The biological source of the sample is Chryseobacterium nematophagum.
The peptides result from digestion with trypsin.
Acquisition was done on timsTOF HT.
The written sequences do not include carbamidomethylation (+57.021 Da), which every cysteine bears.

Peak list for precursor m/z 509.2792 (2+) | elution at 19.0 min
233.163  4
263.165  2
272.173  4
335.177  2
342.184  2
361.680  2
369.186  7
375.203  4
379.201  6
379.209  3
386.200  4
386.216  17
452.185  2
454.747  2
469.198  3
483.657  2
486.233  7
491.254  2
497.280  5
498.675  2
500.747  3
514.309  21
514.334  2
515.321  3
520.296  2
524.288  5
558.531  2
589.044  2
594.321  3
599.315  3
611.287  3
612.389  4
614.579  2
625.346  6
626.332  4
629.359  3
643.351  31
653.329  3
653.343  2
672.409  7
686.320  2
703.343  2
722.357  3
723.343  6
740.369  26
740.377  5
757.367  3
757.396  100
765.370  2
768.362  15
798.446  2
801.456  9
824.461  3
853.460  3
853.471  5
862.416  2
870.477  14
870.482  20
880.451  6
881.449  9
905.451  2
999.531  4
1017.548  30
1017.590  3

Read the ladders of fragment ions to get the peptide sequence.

Precursor neutral mass is 1016.544 Da (m/z 509.2792, charge state 2+).

With water plus a proton (19.018) as the starting point, the y ladder from the C-terminus reads:
y2 272.173: +253.155 = perhaps P + R (order unknown)
y3 386.216: +114.043 = N
y4 514.309: +128.093 = K
y5 643.351: +129.042 = tentatively E
y6 757.396: +114.045 = N
y7 870.477: +113.081 = L/I
MH+ minus the last y ion: 147.07 = F

Partial sequence: FLN<129.042>KN<253.155>. L = Leu or Ile.

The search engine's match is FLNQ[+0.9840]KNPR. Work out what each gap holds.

129.042 = Q[+0.9840] (calculated 129.043)
253.155 = PR (calculated 253.154)
Its calculated mass is 1016.540 Da, and the precursor gives 1016.544.

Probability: 99%
Ions assigned: 757.396 [y6], 643.351 [y5], 1017.548 [precursor], 740.369 [y6-NH3], 514.309 [y4], 386.216 [y3], 870.477 [y7], 369.186 [y3-NH3], 486.233 [b4-H2O], 379.201 [y6++], 497.280 [y4-NH3], 233.163 [a2], 272.173 [y2], 626.332 [y5-NH3], 375.203 [b3], 853.460 [y7-NH3]